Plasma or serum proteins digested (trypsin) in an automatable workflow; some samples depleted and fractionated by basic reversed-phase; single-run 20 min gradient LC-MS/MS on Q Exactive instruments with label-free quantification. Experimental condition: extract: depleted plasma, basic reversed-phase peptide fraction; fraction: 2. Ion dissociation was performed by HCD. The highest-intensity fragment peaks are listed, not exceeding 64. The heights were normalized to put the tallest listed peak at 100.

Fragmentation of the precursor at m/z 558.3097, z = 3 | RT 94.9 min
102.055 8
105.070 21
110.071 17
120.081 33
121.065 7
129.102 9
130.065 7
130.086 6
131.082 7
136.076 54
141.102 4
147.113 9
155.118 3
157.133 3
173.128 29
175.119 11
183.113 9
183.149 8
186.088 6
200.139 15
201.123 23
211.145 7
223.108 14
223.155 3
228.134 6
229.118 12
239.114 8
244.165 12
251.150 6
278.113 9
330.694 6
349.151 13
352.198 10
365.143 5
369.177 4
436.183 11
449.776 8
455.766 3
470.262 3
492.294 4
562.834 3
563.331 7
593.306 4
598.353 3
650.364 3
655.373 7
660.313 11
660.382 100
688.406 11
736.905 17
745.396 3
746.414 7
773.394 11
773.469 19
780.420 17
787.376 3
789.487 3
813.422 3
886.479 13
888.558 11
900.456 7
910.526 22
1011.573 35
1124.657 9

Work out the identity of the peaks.
175.12 = y1+ +R | 492.29 = y4+ +GIF | 563.33 = y5+ +A | 660.38 = y6+ +P | 330.69 = y6++ | 773.47 = y7+ +L | 910.53 = y8+ +H | 455.77 = y8++ | 1011.57 = y9+ +T | 1124.66 = y10+ +I | 562.83 = y10++ | 598.35 = y11++ +A | 655.37 = y12++ +N | 736.91 = y13++ +Y | 780.42 = y14++ +S | 201.12 = b2+ +LS | 900.46 = b8+ | 183.11 = b2-H2O+ | 173.13 = a2+ | 183.15 = internal LP-CO | 186.09 = internal NA | 211.15 = internal LP | 223.16 = internal HL-CO | 239.11 = internal TH | 251.15 = internal HL | 278.11 = internal YN | 349.15 = internal YNA | 352.20 = internal ITH | 365.14 = internal SYN | 436.18 = internal SYNA | 110.07 = immonium H | 120.08 = immonium F | 136.08 = immonium Y

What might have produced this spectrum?
LSYNAITHLPAGIFR
Probability: 0.99
Alternative assignments: none